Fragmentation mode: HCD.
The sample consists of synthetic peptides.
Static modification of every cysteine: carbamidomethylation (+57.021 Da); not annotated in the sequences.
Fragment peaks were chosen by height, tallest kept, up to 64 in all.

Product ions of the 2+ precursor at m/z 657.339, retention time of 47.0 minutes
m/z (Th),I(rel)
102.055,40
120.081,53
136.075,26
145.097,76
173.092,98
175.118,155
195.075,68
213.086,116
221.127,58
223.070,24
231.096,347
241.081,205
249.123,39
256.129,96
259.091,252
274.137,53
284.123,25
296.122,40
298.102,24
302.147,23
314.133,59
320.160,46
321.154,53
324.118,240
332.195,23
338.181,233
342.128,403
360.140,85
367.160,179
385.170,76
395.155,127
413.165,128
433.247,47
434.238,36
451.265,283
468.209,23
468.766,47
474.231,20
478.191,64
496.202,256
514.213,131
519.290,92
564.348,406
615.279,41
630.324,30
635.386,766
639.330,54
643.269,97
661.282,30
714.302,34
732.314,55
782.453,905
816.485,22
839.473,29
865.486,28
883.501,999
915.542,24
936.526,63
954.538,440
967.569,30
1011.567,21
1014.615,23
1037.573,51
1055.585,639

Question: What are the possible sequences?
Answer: EETATFALLYR
Reliability: 99%

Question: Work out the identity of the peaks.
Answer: y7 883.501; y6 782.453; y5 635.386; y9 1055.585; y8 954.538; y4 564.348; b3-H2O 342.128; a2 231.096; y3 451.265; b2 259.091; y2 338.181; b2-H2O 241.081; y1 175.118; b5-H2O 514.213; b4-H2O 413.165; internal TA 173.092; internal TAT-H2O 256.129; y9-H2O++ 519.290; b3 360.140; internal TA-CO 145.097; y8-H2O 936.526; internal TF-CO 221.127; b7-H2O 732.314; internal TAT 274.137; immonium F 120.081; y2-NH3 321.154; y9-H2O 1037.573; y7-H2O++ 433.247; y8-H2O++ 468.766; internal ATF 320.160; a1 102.055; internal TF 249.123; y3-NH3 434.238; b6-H2O 661.282; y7-H2O 865.486; immonium Y 136.075; internal FAL 332.195; internal ATF-H2O 302.147

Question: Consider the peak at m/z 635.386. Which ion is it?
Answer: The annotation at m/z 635.386 is y5, which stands for the last 5 residues (ALLYR), charge 1+.

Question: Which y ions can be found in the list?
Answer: y1, y2, y3, y4, y5, y6, y7, y8 and y9.

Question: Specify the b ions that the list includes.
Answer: b2 and b3.